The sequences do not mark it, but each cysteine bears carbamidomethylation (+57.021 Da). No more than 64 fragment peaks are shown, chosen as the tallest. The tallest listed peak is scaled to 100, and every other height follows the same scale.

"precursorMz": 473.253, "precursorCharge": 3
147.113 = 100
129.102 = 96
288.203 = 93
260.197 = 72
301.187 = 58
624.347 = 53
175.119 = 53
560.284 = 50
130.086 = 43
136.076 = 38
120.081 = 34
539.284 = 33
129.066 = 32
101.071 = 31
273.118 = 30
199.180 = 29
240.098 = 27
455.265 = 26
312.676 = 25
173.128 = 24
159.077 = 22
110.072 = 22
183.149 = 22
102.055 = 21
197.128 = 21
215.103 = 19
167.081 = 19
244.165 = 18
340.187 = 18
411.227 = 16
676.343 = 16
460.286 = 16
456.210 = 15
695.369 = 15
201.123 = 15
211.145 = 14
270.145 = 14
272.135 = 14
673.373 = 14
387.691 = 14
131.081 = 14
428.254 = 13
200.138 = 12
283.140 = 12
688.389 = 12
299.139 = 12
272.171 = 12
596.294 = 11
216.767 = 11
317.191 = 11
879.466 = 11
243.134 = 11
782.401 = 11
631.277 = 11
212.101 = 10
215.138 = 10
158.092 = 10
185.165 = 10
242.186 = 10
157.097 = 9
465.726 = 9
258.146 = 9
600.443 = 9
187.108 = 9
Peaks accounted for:
147.113: y1+ +K
624.347: y6+
312.676: y6++
879.466: y9+ +PSA
211.145: b2+ +PL
340.187: b3+ +E
411.227: b4+ +A
539.284: b5+ +Q
129.102: y1-H2O+
130.086: y1-NH3+
183.149: a2+
101.071: immonium Q
102.055: immonium E
110.072: immonium H
Possible sequences: {"PLEAQPSAPGHSVK": "high, 99%"}
Theoretical neutral mass: 1416.7361 Da
Explained intensity: 33%
Bond coverage: 6 of 13
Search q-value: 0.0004
Organism: Homo sapiens
Observed mass: 1416.737 Da
Order not shown by the fragments: P1-L2, P6-A8, P9-V13

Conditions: Material from Homo sapiens was analysed. Recorded for this sample: material: brain tissue; clinical group: idiopathic Parkinson's disease. Proteins were cut into peptides with trypsin. Recorded with HCD fragmentation (instrument: Q Exactive HF).